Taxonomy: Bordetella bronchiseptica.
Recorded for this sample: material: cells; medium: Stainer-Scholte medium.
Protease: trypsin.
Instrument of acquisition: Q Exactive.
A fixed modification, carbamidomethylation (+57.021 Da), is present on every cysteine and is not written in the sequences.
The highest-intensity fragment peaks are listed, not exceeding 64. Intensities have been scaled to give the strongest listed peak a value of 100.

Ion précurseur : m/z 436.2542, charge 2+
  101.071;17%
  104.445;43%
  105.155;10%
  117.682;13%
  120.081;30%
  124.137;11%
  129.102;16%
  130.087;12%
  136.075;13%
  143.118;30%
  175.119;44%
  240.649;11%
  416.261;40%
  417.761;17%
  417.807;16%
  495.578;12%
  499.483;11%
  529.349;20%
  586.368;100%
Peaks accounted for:
- 101.07: Imm-Q
- 175.12: y1
- 416.26: y3
- 529.35: y4
- 586.37: y5
Proposed peptide: DGLGIIQR [0.99]
Modifications: none
Elemental formula: C37H66N12O12
Theoretical neutral mass: 870.4923 Da
Mass error: +1.8 ppm
Backbone bonds with an ion: 4 of 7
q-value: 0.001
Protein match: Glycerol kinase (glpK, Q7WF38)
Residues: 322-329
Taxon: Bordetella bronchiseptica
Order not shown by the fragments: D1-L3, I6-Q7